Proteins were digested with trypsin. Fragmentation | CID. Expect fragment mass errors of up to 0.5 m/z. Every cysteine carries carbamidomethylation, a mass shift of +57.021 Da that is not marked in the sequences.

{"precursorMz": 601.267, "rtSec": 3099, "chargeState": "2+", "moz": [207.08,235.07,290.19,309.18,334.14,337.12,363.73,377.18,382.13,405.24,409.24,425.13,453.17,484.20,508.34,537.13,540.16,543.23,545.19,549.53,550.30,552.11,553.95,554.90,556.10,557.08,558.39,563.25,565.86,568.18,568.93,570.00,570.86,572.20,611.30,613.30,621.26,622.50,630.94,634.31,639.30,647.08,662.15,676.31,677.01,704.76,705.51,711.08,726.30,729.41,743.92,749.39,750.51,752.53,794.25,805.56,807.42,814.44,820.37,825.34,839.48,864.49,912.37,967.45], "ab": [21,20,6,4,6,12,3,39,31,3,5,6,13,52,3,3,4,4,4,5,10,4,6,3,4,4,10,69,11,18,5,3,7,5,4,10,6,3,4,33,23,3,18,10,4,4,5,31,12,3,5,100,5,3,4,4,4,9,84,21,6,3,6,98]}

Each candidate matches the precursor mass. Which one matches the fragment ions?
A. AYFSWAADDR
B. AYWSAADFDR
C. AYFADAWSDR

Option C.

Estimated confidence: 99%
Fragment matches:
m/z 290.19: y2
m/z 377.18: y3
m/z 563.25: y4
m/z 634.31: y5
m/z 749.39: y6
m/z 820.37: y7
m/z 967.45: y8
m/z 484.20: y8++
m/z 565.86: y9++
m/z 235.07: b2
m/z 382.13: b3
m/z 453.17: b4
m/z 568.18: b5
m/z 639.30: b6
m/z 825.34: b7
m/z 912.37: b8
m/z 545.19: y4-H2O
m/z 550.30: b5-H2O
m/z 621.26: b6-H2O
m/z 807.42: b7-H2O
m/z 207.08: a2
m/z 425.13: a4
m/z 611.30: a6
m/z 750.51: y6 isotope